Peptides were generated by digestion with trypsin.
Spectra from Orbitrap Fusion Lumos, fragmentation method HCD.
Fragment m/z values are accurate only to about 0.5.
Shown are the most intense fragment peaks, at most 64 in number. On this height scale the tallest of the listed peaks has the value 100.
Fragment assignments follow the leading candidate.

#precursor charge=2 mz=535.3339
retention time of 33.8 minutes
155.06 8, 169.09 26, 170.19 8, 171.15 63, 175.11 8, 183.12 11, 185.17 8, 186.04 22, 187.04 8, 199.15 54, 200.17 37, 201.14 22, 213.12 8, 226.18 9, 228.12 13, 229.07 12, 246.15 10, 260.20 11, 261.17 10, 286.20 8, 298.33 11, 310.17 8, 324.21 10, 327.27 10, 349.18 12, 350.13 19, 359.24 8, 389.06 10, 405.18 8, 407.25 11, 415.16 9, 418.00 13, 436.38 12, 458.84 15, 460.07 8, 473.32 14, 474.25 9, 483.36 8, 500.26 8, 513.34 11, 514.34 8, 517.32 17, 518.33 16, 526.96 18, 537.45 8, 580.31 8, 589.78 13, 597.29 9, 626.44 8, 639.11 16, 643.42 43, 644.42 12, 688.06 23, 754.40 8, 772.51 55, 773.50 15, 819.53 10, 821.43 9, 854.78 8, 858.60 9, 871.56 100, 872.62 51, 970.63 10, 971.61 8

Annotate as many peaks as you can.
246.15: y2
359.24: y3
473.32: y4
643.42: y6
772.51: y7
871.56: y8
436.38: y8++
970.63: y9
199.15: b2
298.33: b3
597.29: b6
626.44: y6-NH3
754.40: y7-H2O
580.31: b6-NH3
171.15: a2
644.42: y6 M+1
773.50: y7 M+1
872.62: y8 M+1

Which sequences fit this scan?
VVVEGINLVK (confident, 99%)

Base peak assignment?
Ion: y8. m/z: 871.56. Corresponds to the last 8 residues (VEGINLVK), charge 1+.

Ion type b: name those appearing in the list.
b2, b3 and b6.

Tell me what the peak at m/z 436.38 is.
mz=436.38; ion=y8++; description=the last 8 residues (VEGINLVK), charge 2+

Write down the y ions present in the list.
y2, y3, y4, y6, y7, y8 and y9.